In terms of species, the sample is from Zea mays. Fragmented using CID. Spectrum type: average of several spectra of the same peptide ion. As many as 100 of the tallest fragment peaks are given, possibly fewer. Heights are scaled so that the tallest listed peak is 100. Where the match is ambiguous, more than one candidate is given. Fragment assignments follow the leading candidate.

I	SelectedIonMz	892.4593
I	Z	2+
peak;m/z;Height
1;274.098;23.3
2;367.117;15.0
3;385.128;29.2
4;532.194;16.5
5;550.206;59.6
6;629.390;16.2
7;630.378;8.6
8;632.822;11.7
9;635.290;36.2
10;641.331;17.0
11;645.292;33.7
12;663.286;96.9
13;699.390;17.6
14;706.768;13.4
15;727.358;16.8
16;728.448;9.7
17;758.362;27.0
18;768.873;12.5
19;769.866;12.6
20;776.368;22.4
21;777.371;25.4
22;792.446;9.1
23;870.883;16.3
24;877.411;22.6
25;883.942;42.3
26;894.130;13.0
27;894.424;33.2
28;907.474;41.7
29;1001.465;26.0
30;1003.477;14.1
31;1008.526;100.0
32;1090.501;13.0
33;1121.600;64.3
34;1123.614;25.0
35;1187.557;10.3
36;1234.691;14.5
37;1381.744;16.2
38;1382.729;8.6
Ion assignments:
792.446: y7+
907.474: y8+ +D
1008.526: y9+ +T
1121.600: y10+ +L
1234.691: y11+ +L
1381.744: y12+ +F
274.098: b3+ +N[+0.9840]GT
550.206: b5+ +EF
663.286: b6+ +L
776.368: b7+ +L
877.411: b8+ +T
385.128: b4-H2O+
532.194: b5-H2O+
758.362: b7-H2O+
635.290: a6+
1382.729: y12+ 13C
Rank 1: N[+0.9840]GTEFLLTDTVGFIQK (probable)
Modified residues: deamidation on N1
Elemental formula: C81H126N18O27
Monoisotopic mass: 1782.9040 Da
Matched intensity: 59%
Order taken from the database: N1-T3, T10-K16